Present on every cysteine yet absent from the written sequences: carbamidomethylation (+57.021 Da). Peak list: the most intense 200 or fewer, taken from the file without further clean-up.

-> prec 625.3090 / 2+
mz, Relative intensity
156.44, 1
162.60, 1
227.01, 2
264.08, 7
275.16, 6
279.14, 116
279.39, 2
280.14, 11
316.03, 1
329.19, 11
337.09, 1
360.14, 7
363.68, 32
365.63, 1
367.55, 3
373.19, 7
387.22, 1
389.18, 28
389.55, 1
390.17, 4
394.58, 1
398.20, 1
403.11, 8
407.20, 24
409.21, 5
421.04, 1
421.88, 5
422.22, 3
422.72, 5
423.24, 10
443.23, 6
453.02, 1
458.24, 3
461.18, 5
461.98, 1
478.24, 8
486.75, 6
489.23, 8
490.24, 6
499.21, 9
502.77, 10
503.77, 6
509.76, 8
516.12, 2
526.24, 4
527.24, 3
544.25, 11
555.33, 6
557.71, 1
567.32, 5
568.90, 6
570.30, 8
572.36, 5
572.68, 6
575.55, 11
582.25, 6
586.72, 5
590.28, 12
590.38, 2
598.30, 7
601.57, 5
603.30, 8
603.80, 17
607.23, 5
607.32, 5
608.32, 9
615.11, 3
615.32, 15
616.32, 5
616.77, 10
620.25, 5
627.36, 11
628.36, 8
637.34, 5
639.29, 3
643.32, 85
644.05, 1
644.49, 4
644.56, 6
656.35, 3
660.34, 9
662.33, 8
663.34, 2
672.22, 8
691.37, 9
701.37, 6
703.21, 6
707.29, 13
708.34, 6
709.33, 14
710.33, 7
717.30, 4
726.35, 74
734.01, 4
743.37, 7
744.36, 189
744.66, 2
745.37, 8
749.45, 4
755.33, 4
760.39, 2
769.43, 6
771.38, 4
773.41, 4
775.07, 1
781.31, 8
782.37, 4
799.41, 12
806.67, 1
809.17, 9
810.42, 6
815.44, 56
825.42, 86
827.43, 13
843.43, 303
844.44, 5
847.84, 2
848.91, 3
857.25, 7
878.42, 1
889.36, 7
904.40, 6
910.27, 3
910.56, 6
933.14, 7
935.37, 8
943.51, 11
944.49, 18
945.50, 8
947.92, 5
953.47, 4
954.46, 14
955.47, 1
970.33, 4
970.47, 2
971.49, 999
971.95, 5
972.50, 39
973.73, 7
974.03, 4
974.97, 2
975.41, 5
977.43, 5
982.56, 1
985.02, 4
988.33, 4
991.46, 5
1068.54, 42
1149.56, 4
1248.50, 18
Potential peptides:
  RADNSVTVQPY | 99%
Chemical formula: C53H84N16O19 | Mass error: -5.1 ppm | Explained intensity: 76% | Backbone bonds with an ion: 6 of 10 | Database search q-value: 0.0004 | Measured neutral mass: 1248.603 Da | Peptide ends: one end was not made by the enzyme | Order not fixed by the main ion series: R1-S5
Peak identities: y2 at 279.14 | y3 at 407.20 | y5 at 607.32 | b5 at 544.25 | b6 at 643.32 | b7 at 744.36 | b8 at 843.43 | b8^2 at 422.22 | b9 at 971.49 | b10 at 1068.54 | y3-H2O at 389.18 | y4-NH3 at 489.23 | y5-NH3 at 590.28 | b5-H2O at 526.24 | b7-H2O at 726.35 | b7-H2O^2 at 363.68 | b8-H2O at 825.42 | b9-NH3 at 954.46 | a6 at 615.32 | a8 at 815.44 | int(SVTV) at 387.22 | y2 isotope at 280.14 | b7 isotope at 745.37 | b8 isotope at 844.44 | b9-NH3 isotope at 955.47 | b9 isotope at 972.50

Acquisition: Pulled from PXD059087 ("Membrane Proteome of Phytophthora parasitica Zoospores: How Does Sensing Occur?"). organism=Phytophthora nicotianae. Recorded for this sample: material: zoospore cell body membrane fraction; time: zoospore stage; medium: V8 liquid medium, then 2% water agar for 7 days, zoospores released in water; extract: membrane-enriched (Mem-PER), SDS-PAGE gel band in-gel tryptic digest. Digested with trypsin. The spectra were recorded on timsTOF Pro.